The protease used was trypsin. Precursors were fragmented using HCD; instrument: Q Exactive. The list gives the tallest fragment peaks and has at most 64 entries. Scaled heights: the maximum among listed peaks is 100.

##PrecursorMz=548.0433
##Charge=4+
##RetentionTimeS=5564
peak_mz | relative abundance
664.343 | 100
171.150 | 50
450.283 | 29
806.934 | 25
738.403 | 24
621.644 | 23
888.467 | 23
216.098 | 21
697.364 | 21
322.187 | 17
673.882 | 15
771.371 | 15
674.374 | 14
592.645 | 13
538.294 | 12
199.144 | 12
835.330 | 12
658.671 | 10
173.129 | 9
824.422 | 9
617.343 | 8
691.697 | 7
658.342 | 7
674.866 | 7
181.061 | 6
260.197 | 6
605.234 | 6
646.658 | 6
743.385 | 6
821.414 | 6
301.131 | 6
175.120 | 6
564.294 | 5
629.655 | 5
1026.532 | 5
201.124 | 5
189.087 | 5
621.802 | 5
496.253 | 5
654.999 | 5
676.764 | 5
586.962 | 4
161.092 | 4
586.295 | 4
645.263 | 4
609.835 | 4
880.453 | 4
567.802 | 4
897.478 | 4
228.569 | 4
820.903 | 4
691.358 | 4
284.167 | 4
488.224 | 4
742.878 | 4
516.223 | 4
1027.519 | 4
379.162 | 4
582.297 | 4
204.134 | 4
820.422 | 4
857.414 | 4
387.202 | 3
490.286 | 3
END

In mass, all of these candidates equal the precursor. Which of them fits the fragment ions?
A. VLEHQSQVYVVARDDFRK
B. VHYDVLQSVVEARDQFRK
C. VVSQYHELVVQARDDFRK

C fits best. The matched b and y ions number 3 for A, 3 for B and 13 for C.

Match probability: 99%
Peak labels: 664.343 (y16^3+) | 171.150 (a2) | 450.283 (y3) | 806.934 (y13^2+) | 738.403 (y12^2+) | 888.467 (y14^2+) | 216.098 (internal SQ) | 697.364 (y17^3+) | 673.882 (y11^2+) | 592.645 (y14^3+) | 538.294 (y13^3+) | 199.144 (b2) | 617.343 (y10^2+) | 301.131 (internal YH) | 629.655 (b16^3+) | 567.802 (y9^2+) | 516.223 (internal SQYH) | 379.162 (internal SQY)